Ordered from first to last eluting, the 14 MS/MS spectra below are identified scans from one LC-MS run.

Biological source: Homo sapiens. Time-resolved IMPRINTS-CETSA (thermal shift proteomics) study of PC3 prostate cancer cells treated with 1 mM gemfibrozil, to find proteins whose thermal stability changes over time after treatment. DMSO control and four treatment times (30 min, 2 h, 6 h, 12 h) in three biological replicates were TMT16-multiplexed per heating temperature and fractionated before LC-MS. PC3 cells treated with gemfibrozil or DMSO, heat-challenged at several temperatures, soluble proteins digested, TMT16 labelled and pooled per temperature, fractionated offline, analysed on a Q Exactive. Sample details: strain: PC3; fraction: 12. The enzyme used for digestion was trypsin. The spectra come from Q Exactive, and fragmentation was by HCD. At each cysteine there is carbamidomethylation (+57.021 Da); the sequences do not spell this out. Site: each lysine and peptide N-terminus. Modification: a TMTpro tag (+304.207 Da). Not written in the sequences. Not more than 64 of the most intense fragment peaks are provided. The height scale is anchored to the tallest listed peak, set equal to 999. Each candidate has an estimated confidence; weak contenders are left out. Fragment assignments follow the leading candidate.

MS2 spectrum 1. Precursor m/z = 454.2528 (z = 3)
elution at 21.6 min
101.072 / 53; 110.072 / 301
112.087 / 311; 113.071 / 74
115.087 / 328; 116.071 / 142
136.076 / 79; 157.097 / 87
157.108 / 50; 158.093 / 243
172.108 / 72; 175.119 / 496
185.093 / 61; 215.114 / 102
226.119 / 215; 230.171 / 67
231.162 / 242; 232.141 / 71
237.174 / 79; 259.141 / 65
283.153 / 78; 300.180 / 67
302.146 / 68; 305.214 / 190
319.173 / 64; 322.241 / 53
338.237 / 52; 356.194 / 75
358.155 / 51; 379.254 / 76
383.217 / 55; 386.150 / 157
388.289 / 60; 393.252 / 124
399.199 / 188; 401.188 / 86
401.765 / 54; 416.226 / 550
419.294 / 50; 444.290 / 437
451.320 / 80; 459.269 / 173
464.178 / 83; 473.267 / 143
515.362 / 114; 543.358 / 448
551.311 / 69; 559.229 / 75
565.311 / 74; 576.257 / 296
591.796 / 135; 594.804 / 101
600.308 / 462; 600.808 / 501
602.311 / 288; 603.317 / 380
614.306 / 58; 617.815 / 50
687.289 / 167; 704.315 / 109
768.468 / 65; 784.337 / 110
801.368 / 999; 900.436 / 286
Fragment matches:
  801.368 y7
  416.226 y4
  175.119 y1
  543.358 b2-NH3
  112.087 immonium R-NH3
  576.257 y5
  900.436 y8
  158.093 y1-NH3
  231.162 b1(2+)
  226.119 int. PQ
  305.214 cleaved tag
  399.199 y4-NH3
  687.289 y6-NH3
  386.150 int. PQC
  473.267 b5(2+)
  393.252 b4(2+)
  784.337 y7-NH3
  704.315 y6
  215.114 y2-NH3
  157.097 int. PS-CO
  401.188 y7(2+)
  559.229 y5-NH3
  565.311 b7(2+)
  232.141 y2
  302.146 y3-NH3
  768.468 b4-NH3
  319.173 y3
  185.093 int. PS
  101.072 immonium Q
  157.108 y1-H2O
Top hit: RVPQCPSGR
Confidence: near certain
Modified residues: only the fixed ones
Chemical formula: C50[13C]7H98N18[15N]2O16S
Error: -0.0 ppm
Share of listed intensity explained: 56%
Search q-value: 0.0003
Protein match: Proteasomal ubiquitin receptor ADRM1 (ADRM1, Q16186)

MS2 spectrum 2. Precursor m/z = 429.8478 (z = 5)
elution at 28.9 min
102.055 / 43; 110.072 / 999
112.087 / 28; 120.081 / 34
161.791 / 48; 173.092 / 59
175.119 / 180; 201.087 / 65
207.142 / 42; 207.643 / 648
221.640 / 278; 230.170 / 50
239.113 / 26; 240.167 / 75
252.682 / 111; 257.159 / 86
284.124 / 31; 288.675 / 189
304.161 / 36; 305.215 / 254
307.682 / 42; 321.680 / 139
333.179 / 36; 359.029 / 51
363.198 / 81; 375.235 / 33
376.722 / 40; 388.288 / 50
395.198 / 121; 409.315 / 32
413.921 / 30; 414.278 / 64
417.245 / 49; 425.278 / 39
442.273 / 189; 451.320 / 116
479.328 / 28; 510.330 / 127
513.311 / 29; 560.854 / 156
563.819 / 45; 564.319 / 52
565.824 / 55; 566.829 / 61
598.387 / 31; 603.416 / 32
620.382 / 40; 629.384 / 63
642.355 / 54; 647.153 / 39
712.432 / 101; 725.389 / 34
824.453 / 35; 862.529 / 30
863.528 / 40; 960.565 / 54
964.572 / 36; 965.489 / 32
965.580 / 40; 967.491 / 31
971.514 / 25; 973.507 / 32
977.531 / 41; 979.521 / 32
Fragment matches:
  110.072 immonium H
  221.640 b1(2+)
  305.215 cleaved tag
  442.273 b1
  175.119 y1
  560.854 y7(2+)
  321.680 b3(2+)
  510.330 y6(2+)
  395.198 b4(2+)
  257.159 b2(2+)
  201.087 int. AE
  414.278 a1
  629.384 y8(2+)
  173.092 int. AE-CO
  642.355 b3
  417.245 y3
  102.055 immonium E
  977.531 b12-NH3(2+)
  620.382 y8-H2O(2+)
  425.278 y4(2+)
  304.161 y2
  725.389 b4-CH4SO
  603.416 int. GLK
  513.311 b2
  112.087 immonium R-NH3
  239.113 int. HT
Top hit: HAEM(+15.99)VHTGLKLER
Confidence: near certain
Modified residues: oxidation on M4
Chemical formula: C81[13C]14H159N23[15N]4O26S
Error: +0.2 ppm
Share of listed intensity explained: 56%
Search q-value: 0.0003
Protein match: Adenylyl cyclase-associated protein 1 (CAP1, Q01518)

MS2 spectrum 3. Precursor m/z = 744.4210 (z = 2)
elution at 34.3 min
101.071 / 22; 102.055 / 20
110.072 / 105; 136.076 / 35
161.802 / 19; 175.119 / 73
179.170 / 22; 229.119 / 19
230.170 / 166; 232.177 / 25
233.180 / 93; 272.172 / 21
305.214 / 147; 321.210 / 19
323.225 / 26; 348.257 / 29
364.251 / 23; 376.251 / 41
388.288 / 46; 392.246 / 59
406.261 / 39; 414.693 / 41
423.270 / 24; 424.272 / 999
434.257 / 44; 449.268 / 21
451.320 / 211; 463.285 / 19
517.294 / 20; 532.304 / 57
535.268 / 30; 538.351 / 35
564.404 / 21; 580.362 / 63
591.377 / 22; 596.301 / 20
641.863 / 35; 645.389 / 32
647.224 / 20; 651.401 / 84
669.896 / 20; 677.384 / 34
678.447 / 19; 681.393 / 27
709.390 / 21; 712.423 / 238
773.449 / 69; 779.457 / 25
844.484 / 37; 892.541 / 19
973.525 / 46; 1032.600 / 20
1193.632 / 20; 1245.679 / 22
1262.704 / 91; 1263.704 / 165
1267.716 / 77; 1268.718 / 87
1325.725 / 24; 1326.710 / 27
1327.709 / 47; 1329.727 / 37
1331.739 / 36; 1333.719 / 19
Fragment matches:
  712.423 parent-CH4SO(2+)
  451.320 y1
  305.214 cleaved tag
  651.401 y3
  773.449 b5-CH4SO
  580.362 y2
  392.246 b1
  532.304 b3-CH4SO
  973.525 b7-CH4SO
  844.484 b6-CH4SO
  645.389 b4-CH4SO
  681.393 a4
  779.457 y4
  364.251 a1
  101.071 immonium Q
  709.390 b4
  449.268 b2
  596.301 b3
  1032.600 y7-CH4SO
  102.055 immonium E
  892.541 y5
Top hit: SGM(+15.99)LQAEK
Confidence: very likely
Modified residues: oxidation on M3
Chemical formula: C51[13C]14H112N12[15N]4O20S
Error: -2.4 ppm
Share of listed intensity explained: 31%
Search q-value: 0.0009
Protein match: Nucleoprotein TPR (TPR, P12270)

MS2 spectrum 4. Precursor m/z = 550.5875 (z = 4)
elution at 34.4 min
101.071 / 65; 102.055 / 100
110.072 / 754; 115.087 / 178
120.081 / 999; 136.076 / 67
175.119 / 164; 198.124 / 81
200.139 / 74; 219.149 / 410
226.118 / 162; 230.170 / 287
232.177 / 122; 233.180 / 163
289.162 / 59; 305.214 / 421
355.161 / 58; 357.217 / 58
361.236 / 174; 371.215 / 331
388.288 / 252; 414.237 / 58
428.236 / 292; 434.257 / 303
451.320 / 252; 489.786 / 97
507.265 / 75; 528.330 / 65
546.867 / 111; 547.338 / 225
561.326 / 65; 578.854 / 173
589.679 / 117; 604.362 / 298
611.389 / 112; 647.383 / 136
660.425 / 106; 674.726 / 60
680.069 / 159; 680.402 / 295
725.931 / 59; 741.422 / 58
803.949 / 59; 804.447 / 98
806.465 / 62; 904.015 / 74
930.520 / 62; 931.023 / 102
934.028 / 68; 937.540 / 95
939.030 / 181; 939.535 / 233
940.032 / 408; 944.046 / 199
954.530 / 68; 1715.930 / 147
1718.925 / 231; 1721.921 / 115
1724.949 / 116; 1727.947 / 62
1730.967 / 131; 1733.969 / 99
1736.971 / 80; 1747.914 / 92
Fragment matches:
  305.214 cleaved tag
  434.257 b1
  451.320 y1
  547.338 b2
  361.236 y3(2+)
  611.389 b5(2+)
  546.867 b4(2+)
  660.425 b3
  102.055 immonium E
  489.786 y5(2+)
  101.071 immonium Q
Top hit: EILKEQENRK
Confidence: very likely
Modified residues: only the fixed ones
Chemical formula: C78[13C]21H170N20[15N]6O28
Error: +0.2 ppm
Share of listed intensity explained: 18%
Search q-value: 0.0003
Protein match: Parkinson disease protein 7 (PARK7, Q99497)

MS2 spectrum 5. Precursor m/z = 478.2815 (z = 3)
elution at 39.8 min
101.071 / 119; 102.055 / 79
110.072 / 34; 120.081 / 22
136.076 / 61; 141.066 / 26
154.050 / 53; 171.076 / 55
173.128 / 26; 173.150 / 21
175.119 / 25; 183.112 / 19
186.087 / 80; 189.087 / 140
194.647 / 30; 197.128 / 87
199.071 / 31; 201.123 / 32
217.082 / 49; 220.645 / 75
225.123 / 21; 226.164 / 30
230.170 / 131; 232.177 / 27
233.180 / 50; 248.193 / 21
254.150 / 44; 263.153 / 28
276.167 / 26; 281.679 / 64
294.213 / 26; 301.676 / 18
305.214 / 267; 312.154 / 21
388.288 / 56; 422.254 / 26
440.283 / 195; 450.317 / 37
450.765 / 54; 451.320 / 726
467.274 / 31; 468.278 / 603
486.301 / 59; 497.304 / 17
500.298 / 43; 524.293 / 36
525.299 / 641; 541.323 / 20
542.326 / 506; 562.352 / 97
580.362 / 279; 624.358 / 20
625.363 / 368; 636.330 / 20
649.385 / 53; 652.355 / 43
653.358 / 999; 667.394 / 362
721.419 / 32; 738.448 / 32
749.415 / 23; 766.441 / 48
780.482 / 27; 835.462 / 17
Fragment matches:
  653.358 b3
  451.320 y1
  525.299 b2
  468.278 b1
  625.363 a3
  667.394 y3
  580.362 y2
  305.214 cleaved tag
  440.283 a1
  189.087 int. SE-CO
  101.071 immonium Q
  562.352 y2-H2O
  186.087 int. GQ
  102.055 immonium E
  281.679 y2-H2O(2+)
  136.076 immonium Y
  649.385 y3-H2O
  217.082 int. SE
  766.441 b4
  201.123 int. LS
  738.448 a4
  199.071 int. SE-H2O
  226.164 y1(2+)
  780.482 y4
  173.128 int. LS-CO
  749.415 b4-NH3
  636.330 b3-NH3
  183.112 int. LS-H2O
  497.304 a2
  835.462 b5-H2O
Top hit: YGQLSEK
Confidence: near certain
Modified residues: only the fixed ones
Chemical formula: C52[13C]14H107N11[15N]4O19
Error: +0.6 ppm
Share of listed intensity explained: 75%
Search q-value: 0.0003
Protein match: Programmed cell death protein 5 (PDCD5, O14737)

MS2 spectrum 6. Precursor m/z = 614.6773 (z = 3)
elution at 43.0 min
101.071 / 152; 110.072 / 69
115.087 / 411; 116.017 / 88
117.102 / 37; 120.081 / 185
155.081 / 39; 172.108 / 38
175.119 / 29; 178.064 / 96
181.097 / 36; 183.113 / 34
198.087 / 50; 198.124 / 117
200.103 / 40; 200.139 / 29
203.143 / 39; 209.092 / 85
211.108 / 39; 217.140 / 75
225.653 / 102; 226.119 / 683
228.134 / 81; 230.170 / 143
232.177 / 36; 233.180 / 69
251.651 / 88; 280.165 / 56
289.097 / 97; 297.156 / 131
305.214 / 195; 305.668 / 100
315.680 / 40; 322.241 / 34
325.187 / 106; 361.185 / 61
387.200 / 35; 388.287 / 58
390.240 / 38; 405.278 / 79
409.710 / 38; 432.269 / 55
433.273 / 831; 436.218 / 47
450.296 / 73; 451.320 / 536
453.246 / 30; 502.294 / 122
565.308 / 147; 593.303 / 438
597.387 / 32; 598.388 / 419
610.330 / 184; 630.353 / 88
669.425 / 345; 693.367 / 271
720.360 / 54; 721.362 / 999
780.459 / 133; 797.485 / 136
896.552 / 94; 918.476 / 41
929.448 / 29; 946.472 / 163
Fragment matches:
  721.362 b3
  433.273 b1
  226.119 int. QP
  451.320 y1
  593.303 b2
  598.388 y2
  669.425 y3
  693.367 a3
  305.214 cleaved tag
  120.081 immonium F
  946.472 b5
  101.071 immonium Q
  565.308 a2
  797.485 y4
  780.459 y4-NH3
  198.124 int. QP-CO
  325.187 int. PQV
  289.097 int. CQ
  896.552 y5
  228.134 int. QV
  405.278 a1
  918.476 a5
  200.103 int. QA
  172.108 int. QA-CO
  453.246 int. QPQV
  200.139 int. QV-CO
  929.448 b5-NH3
Top hit: QCQPQVQAFK
Confidence: near certain
Modified residues: only the fixed ones
Chemical formula: C69[13C]14H134N18[15N]4O22S
Error: -0.8 ppm
Share of listed intensity explained: 70%
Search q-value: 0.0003
Protein match: Cytochrome c oxidase assembly factor 4 homolog, mitochondrial (COA4, Q9NYJ1)

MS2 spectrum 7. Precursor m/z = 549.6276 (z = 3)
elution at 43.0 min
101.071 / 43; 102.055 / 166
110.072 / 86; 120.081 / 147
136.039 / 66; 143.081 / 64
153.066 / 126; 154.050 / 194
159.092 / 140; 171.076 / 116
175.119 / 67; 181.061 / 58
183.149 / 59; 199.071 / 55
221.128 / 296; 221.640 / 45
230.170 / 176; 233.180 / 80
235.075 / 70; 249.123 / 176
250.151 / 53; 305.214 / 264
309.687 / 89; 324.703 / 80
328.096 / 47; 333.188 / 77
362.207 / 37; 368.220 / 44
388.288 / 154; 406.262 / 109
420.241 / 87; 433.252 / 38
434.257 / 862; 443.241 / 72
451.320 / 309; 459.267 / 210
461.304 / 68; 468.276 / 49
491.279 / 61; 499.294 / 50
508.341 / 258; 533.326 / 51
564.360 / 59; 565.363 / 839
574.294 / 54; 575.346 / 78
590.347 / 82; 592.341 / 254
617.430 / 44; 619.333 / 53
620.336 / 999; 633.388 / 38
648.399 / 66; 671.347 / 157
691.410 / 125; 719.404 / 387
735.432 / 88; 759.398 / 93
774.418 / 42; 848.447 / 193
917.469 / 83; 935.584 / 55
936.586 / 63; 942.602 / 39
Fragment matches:
  620.336 b2
  434.257 b1
  565.363 y3
  719.404 b3
  451.320 y1
  305.214 cleaved tag
  508.341 y2
  592.341 a2
  848.447 b4
  102.055 immonium E
  159.092 immonium W
  691.410 a3
  406.262 a1
  735.432 y5-CH4SO
  917.469 b5-H2O
  235.075 int. SM(+15.99)
  648.399 y4-CH4SO
Top hit: EWVESM(+15.99)GGK
Confidence: near certain
Modified residues: oxidation on M6
Chemical formula: C60[13C]14H117N13[15N]4O22S
Error: -1.3 ppm
Share of listed intensity explained: 57%
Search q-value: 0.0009

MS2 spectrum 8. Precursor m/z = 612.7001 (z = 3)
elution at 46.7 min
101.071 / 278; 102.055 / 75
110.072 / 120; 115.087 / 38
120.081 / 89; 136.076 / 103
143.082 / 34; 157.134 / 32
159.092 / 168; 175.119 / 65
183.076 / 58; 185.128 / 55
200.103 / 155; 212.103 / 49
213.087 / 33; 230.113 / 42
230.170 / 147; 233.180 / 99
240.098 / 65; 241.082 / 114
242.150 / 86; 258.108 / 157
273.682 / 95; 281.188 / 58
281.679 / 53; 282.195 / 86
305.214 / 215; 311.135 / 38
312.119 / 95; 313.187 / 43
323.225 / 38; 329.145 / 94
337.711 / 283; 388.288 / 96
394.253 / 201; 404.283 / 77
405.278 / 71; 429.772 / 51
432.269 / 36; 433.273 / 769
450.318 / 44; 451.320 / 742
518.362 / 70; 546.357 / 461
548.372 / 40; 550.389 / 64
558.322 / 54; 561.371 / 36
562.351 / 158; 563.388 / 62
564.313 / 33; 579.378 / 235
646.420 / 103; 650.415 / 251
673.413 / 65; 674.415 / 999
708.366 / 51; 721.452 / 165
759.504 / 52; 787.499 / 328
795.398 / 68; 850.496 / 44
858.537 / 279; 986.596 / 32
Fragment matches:
  674.415 b3
  433.273 b1
  451.320 y1
  546.357 b2
  787.499 b4
  858.537 b5
  101.071 immonium Q
  650.415 y3
  579.378 y2
  305.214 cleaved tag
  721.452 y4
  562.351 y2-NH3
  258.108 int. QE
  200.103 int. AQ
  646.420 a3
  329.145 int. AQE
  242.150 int. LQ
  102.055 immonium E
  405.278 a1
  518.362 a2
  240.098 int. QE-H2O
  185.128 int. LA
  281.679 y2-NH3(2+)
  759.504 a4
  850.496 y5
  313.187 int. QLA
  230.113 int. QE-CO
  115.087 int. AA-CO
  311.135 int. AQE-H2O
  561.371 y2-H2O
  143.082 int. AA
  986.596 b6
  157.134 int. LA-CO
Top hit: QLQLAQEAAQK
Confidence: near certain
Modified residues: only the fixed ones
Chemical formula: C68[13C]14H140N18[15N]4O24
Error: +1.2 ppm
Share of listed intensity explained: 70%
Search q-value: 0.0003
Protein match: Plectin (PLEC, Q15149)

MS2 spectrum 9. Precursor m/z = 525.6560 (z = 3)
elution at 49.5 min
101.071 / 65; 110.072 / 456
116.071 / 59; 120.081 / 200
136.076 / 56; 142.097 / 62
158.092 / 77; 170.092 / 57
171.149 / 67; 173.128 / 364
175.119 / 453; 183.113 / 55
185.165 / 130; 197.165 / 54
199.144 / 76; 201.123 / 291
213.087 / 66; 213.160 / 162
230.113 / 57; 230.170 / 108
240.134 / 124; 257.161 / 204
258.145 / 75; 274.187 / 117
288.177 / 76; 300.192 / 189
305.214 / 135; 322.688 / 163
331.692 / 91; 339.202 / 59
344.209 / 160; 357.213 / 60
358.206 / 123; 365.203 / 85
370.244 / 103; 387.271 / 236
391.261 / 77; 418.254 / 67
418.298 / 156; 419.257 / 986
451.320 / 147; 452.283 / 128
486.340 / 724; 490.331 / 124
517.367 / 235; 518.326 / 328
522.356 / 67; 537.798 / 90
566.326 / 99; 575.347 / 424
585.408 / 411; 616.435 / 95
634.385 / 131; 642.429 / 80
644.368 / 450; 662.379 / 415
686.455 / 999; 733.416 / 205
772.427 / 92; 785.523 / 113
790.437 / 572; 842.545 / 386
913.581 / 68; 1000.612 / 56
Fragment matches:
  686.455 y6
  419.257 b1
  486.340 y4
  790.437 b6
  175.119 y1
  644.368 b4-H2O
  575.347 b3
  662.379 b4
  585.408 y5
  842.545 y8
  173.128 int. VT-CO
  518.326 b2
  201.123 int. VT
  387.271 y3
  733.416 b5
  257.161 y2-NH3
  300.192 int. VTV
  213.160 int. VI
  305.214 cleaved tag
  634.385 a4
  185.165 int. VI-CO
  490.331 a2
  240.134 int. GVT-H2O
  274.187 y2
  785.523 y7
  370.244 y3-NH3
  772.427 b6-H2O
  158.092 y1-NH3
  391.261 a1
  199.144 int. VV
  258.145 int. GVT
  913.581 y9
  171.149 int. VV-CO
  357.213 int. GVTV
  1000.612 y10
  183.113 int. VT-H2O
Top hit: NVGSAGVTVVIVR
Confidence: near certain
Modified residues: only the fixed ones
Chemical formula: C63[13C]7H124N18[15N]2O20
Error: -0.9 ppm
Share of listed intensity explained: 75%
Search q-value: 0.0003
Protein match: Phosphoserine aminotransferase (PSAT1, Q9Y617)

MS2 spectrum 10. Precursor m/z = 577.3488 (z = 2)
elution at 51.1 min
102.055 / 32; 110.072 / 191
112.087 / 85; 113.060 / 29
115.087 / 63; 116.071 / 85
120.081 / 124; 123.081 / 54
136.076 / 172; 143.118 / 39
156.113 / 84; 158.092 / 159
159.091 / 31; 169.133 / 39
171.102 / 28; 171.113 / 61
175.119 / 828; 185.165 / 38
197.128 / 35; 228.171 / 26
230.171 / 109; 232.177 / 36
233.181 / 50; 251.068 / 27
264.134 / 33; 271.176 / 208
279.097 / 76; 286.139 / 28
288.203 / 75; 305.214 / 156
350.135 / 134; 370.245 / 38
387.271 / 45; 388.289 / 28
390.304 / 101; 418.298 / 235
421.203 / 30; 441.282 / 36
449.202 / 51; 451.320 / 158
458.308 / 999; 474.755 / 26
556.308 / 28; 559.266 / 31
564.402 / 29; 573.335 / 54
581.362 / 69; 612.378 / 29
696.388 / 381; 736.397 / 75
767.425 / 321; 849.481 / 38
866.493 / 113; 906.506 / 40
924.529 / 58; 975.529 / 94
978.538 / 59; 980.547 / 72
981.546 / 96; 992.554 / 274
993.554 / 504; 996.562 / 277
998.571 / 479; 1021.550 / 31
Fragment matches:
  458.308 y4
  175.119 y1
  696.388 b3
  767.425 b4
  418.298 b1
  271.176 y2-NH3
  136.076 immonium Y
  158.092 y1-NH3
  305.214 cleaved tag
  350.135 int. YDA
  866.493 b5
  390.304 a1
  112.087 immonium R-NH3
  279.097 int. YD
  736.397 y6
  288.203 y2
  581.362 b2
  171.113 int. AV
  573.335 y5
  449.202 int. YDAV
  387.271 y3
  143.118 int. AV-CO
  370.245 y3-NH3
  441.282 y4-NH3
  556.308 y5-NH3
  286.139 int. DAV
Top hit: LYDAVLR
Confidence: near certain
Modified residues: only the fixed ones
Chemical formula: C47[13C]7H89N11[15N]2O14
Error: +0.3 ppm
Share of listed intensity explained: 57%
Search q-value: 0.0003
Protein match: ATP-dependent (S)-NAD(P)H-hydrate dehydratase (NAXD, Q8IW45)

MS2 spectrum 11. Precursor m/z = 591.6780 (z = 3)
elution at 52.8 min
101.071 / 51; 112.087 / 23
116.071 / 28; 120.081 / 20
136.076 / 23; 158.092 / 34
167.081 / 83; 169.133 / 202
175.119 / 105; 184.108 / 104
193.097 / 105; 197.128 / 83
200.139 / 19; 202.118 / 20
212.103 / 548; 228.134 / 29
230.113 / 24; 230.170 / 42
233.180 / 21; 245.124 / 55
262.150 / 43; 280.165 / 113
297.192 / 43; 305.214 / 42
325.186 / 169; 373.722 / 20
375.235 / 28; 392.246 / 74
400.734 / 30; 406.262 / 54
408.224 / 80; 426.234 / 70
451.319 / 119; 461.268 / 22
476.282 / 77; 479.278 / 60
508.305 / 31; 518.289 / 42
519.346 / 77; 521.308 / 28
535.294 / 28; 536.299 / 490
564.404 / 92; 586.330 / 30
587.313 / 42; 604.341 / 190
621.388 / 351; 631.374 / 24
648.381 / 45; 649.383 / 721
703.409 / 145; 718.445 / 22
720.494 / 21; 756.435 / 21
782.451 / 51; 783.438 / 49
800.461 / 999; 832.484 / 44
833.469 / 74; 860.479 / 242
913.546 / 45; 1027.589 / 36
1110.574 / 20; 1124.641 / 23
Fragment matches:
  800.461 y7
  649.383 b4
  212.103 int. PN
  536.299 b3
  621.388 a4
  860.479 b6
  169.133 int. PV-CO
  604.341 y5
  325.186 int. LPN
  703.409 y6
  175.119 y1
  184.108 int. PN-CO
  197.128 int. PV
  476.282 y4
  392.246 b1
  426.234 int. PVQT
  479.278 b2
  245.124 y2-NH3
  101.071 immonium Q
  782.451 y7-H2O
  783.438 y7-NH3
  913.546 y8
  832.484 a6
  262.150 y2
  587.313 y5-NH3
  518.289 b3-H2O
  305.214 cleaved tag
  1027.589 y9
  158.092 y1-NH3
  508.305 a3
  586.330 y5-H2O
  400.734 y7(2+)
  228.134 int. NI
  375.235 y3
  521.308 int. PNIPV
  230.113 int. QT
  631.374 b4-H2O
  1124.641 y10
  112.087 immonium R-NH3
  461.268 b2-H2O
  202.118 int. QT-CO
  200.139 int. NI-CO
Top hit: SSGLPNIPVQTISR
Confidence: near certain
Modified residues: only the fixed ones
Chemical formula: C71[13C]7H134N20[15N]2O24
Error: +0.3 ppm
Share of listed intensity explained: 83%
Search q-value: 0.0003
Protein match: Transferrin receptor protein 1 (TFRC, P02786)

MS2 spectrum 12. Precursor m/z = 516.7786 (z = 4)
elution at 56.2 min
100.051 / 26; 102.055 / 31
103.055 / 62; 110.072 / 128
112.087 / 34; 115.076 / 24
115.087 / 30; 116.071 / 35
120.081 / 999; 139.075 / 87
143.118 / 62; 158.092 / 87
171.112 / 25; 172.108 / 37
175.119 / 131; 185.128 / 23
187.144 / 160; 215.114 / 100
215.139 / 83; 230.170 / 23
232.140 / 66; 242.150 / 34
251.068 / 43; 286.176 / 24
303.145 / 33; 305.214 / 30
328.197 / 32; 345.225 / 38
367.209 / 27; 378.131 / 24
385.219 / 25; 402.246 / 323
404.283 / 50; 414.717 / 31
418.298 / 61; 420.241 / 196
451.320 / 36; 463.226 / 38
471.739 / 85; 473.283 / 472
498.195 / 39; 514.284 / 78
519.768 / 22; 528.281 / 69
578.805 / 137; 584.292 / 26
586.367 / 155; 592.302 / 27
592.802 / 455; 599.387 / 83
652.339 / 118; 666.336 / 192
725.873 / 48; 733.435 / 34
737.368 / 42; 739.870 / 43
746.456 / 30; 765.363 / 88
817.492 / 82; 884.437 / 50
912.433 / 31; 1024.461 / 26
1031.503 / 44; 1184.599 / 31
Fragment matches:
  120.081 immonium F
  473.283 y5
  592.802 b7(2+)
  402.246 y4
  420.241 b1
  666.336 b8(2+)
  586.367 y6
  175.119 y1
  110.072 immonium H
  215.114 y2-NH3
  158.092 y1-NH3
  471.739 b5(2+)
  528.281 b6(2+)
  232.140 y2
  143.118 int. GI-CO
  739.870 b9(2+)
  463.226 b5-NH3(2+)
  345.225 y3
  112.087 immonium R-NH3
  733.435 y7
  242.150 int. LAG
  328.197 y3-NH3
  1184.599 b7
  102.055 immonium E
  414.717 b4(2+)
  305.214 cleaved tag
  584.292 b7-NH3(2+)
  385.219 y4-NH3
  171.112 int. GI
  185.128 int. LA
  519.768 b6-NH3(2+)
Top hit: DHRDNLEFFLAGIGR
Confidence: near certain
Modified residues: only the fixed ones
Chemical formula: C86[13C]7H143N25[15N]2O26
Error: -1.0 ppm
Share of listed intensity explained: 69%
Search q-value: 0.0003
Protein match: Fatty acid synthase (FASN, P49327)

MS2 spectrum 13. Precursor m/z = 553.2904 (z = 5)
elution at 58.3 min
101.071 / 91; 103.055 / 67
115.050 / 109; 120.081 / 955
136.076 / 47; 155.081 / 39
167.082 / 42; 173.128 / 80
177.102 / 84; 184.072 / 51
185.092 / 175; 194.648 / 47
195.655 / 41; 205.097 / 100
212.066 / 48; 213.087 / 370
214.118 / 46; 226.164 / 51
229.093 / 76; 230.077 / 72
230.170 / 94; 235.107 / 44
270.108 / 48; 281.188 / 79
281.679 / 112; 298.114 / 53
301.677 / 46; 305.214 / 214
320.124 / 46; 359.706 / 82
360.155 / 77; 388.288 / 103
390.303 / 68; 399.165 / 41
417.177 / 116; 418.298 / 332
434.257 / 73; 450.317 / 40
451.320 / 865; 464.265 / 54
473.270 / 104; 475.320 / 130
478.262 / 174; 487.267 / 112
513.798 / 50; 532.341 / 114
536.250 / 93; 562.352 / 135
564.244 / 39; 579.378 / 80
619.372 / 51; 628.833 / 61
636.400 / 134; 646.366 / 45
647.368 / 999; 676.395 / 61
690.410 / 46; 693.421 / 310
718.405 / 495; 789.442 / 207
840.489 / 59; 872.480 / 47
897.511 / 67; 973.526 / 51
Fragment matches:
  647.368 b4
  120.081 immonium F
  451.320 y1
  718.405 b5
  213.087 int. PD
  418.298 b1
  693.421 y4
  305.214 cleaved tag
  789.442 b6
  185.092 int. PD-CO
  562.352 y2-NH3
  636.400 y3
  475.320 b2
  417.177 int. PDFG
  532.341 b3
  281.679 y2-NH3(2+)
  115.050 int. GG
  205.097 int. FG
  101.071 immonium Q
  177.102 int. FG-CO
  579.378 y2
  360.155 int. PDF
  229.093 int. NN
  230.077 int. GGD
  390.303 a1
  897.511 y6
  628.833 y9(2+)
  676.395 y4-NH3
  840.489 y5
  226.164 y1(2+)
  973.526 b8-H2O
  619.372 y3-NH3
  872.480 b7-H2O
  320.124 int. DFG
  690.410 a5
  214.118 int. VN
  564.244 int. PDFGF
Top hit: IGGDAATTVNNSTPDFGFGGQK
Confidence: near certain
Modified residues: only the fixed ones
Chemical formula: C108[13C]14H190N28[15N]4O40
Error: -0.4 ppm
Share of listed intensity explained: 80%
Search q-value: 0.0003
Protein match: Far upstream element-binding protein 2 (KHSRP, Q92945)

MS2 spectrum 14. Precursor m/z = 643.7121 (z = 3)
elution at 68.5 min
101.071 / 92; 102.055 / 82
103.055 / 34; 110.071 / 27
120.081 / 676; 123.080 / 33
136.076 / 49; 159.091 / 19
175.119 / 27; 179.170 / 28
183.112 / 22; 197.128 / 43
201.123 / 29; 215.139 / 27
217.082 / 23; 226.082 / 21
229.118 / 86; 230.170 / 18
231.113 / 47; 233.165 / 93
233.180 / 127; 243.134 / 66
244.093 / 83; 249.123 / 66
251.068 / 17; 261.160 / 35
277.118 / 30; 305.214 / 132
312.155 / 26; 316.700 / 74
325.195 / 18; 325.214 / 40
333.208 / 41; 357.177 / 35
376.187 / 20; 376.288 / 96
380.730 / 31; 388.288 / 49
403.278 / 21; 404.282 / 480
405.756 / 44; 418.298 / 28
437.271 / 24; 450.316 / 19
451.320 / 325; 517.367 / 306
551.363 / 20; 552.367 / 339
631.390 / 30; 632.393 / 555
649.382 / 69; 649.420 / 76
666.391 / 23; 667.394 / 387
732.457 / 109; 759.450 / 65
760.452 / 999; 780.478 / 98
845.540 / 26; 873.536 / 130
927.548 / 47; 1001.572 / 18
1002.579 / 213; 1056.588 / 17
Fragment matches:
  760.452 b4
  120.081 immonium F
  632.393 b3
  404.282 b1
  667.394 y3
  552.367 y2
  451.320 y1
  517.367 b2
  1002.579 b6
  305.214 cleaved tag
  873.536 b5
  732.457 a4
  780.478 y4
  376.288 a1
  233.165 int. FL-CO
  101.071 immonium Q
  229.118 int. LD
  244.093 int. DQ
  102.055 immonium E
  649.382 y3-H2O
  243.134 int. IE
  249.123 int. EF-CO
  927.548 y5
  261.160 int. FL
  357.177 int. LDQ
  277.118 int. EF
  201.123 int. LD-CO
  215.139 int. IE-CO
  845.540 a5
  217.082 int. DT
  376.187 int. FLD
  325.195 y3-H2O(2+)
  1056.588 y6
Top hit: VLDQIEFLDTK
Confidence: near certain
Modified residues: only the fixed ones
Chemical formula: C76[13C]14H147N15[15N]4O26
Error: +1.5 ppm
Share of listed intensity explained: 84%
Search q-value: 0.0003
Protein match: Antiviral innate immune response effector IFIT1 (IFIT1, P09914)